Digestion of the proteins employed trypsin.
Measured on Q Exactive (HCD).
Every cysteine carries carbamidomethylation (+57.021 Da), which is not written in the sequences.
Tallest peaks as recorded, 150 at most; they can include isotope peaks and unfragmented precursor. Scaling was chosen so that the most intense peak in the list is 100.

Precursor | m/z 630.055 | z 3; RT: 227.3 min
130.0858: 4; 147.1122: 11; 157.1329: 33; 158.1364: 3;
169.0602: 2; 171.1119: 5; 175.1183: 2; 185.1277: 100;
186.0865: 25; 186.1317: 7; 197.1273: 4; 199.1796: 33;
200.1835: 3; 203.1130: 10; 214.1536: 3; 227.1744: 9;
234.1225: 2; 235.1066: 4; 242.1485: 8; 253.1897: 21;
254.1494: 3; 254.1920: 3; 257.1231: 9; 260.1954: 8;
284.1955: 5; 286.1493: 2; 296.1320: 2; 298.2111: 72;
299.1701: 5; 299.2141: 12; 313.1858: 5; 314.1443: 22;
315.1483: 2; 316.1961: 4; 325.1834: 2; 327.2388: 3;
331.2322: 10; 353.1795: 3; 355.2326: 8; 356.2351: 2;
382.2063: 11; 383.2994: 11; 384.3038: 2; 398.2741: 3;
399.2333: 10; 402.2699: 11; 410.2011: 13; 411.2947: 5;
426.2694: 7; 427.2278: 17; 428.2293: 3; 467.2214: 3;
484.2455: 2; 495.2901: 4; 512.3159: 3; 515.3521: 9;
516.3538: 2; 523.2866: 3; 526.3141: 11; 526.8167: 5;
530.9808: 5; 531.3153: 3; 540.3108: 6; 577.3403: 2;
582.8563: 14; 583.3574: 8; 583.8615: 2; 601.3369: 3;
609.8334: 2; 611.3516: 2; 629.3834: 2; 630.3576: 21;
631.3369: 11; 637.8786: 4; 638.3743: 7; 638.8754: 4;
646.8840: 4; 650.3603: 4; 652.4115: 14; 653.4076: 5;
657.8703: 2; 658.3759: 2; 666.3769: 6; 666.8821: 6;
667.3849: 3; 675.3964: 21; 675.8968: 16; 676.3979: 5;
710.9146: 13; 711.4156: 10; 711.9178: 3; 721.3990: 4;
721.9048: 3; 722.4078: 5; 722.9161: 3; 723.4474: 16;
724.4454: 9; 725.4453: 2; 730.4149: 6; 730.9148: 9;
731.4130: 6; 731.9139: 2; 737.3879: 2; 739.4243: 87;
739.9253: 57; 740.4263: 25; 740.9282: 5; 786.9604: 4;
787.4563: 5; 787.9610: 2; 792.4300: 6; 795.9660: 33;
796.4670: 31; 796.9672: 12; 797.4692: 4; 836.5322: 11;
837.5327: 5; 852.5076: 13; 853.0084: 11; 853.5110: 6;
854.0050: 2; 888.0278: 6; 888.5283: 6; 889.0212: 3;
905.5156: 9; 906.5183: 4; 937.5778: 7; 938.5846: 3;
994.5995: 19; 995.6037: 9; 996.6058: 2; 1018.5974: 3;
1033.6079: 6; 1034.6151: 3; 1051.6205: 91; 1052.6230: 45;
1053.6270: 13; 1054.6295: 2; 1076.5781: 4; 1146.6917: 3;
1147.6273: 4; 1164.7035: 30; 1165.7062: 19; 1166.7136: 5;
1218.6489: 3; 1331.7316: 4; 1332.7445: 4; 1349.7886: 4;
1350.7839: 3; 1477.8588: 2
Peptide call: IALIGAGQIGGTLAHLAAIK [90%]
Modifications: none; Formula: C86H150N24O23; Matched intensity: 81%; Backbone bonds with an ion: 19 of 19; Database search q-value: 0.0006; Precursor neutral mass: 1887.143 Da; Residues whose order the peaks leave open: none
Peaks accounted for: [(130.0858, "y1-NH3"), (147.1122, "y1"), (157.1329, "a2"), (158.1364, "a2 M+1"), (171.1119, "int IG"), (185.1277, "b2"), (186.0865, "int GQ"), (186.1317, "b2 M+1"), (199.1796, "int LI-CO"), (200.1835, "int LI-CO M+1"), (214.1536, "int QI-CO"), (227.1744, "int LI"), (242.1485, "int QI"), (257.1231, "int AGQ"), (260.1954, "y2"), (284.1955, "int LIG"), (298.2111, "b3"), (299.1701, "int GQI"), (299.2141, "b3 M+1"), (314.1443, "int GAGQ"), (315.1483, "int GAGQ M+1"), (331.2322, "y3"), (355.2326, "int ALIG"), (356.2351, "int ALIG M+1"), (383.2994, "a4"), (384.3038, "a4 M+1"), (402.2699, "y4"), (411.2947, "b4"), (515.3521, "y5"), (516.3538, "y5 M+1"), (526.3141, "y11++"), (526.8167, "y11++ M+1"), (530.9808, "y17+++"), (531.3153, "y17+++ M+1"), (582.8563, "y12++"), (583.3574, "y12++ M+1"), (583.8615, "y12++ M+2"), (637.8786, "y13-H2O++"), (638.3743, "y13-NH3++"), (638.8754, "y13-NH3++ M+1"), (646.8840, "y13++"), (652.4115, "y6"), (666.8821, "y14-NH3++"), (667.3849, "y14-NH3++ M+1"), (675.3964, "y14++"), (675.8968, "y14++ M+1"), (676.3979, "y14++ M+2"), (710.9146, "y15++"), (711.4156, "y15++ M+1"), (711.9178, "y15++ M+2"), (723.4474, "y7"), (724.4454, "y7 M+1"), (725.4453, "y7 M+2"), (730.4149, "y16-H2O++"), (730.9148, "y16-NH3++"), (731.4130, "y16-NH3++ M+1"), (731.9139, "y16-NH3++ M+2"), (739.4243, "y16++"), (739.9253, "y16++ M+1"), (740.4263, "y16++ M+2"), (740.9282, "y16++ M+3"), (786.9604, "y17-H2O++"), (787.4563, "y17-NH3++"), (787.9610, "y17-NH3++ M+1"), (795.9660, "y17++"), (796.4670, "y17++ M+1"), (796.9672, "y17++ M+2"), (797.4692, "y17++ M+3"), (836.5322, "y8"), (837.5327, "y8 M+1"), (852.5076, "y18++"), (853.0084, "y18++ M+1"), (853.5110, "y18++ M+2"), (854.0050, "y18++ M+3"), (888.0278, "y19++"), (888.5283, "y19++ M+1"), (937.5778, "y9"), (938.5846, "y9 M+1"), (994.5995, "y10"), (995.6037, "y10 M+1"), (996.6058, "y10 M+2"), (1033.6079, "y11-H2O"), (1034.6151, "y11-H2O M+1"), (1051.6205, "y11"), (1052.6230, "y11 M+1"), (1053.6270, "y11 M+2"), (1054.6295, "y11 M+3"), (1146.6917, "y12-H2O"), (1164.7035, "y12"), (1165.7062, "y12 M+1"), (1166.7136, "y12 M+2"), (1349.7886, "y14"), (1350.7839, "y14 M+1")]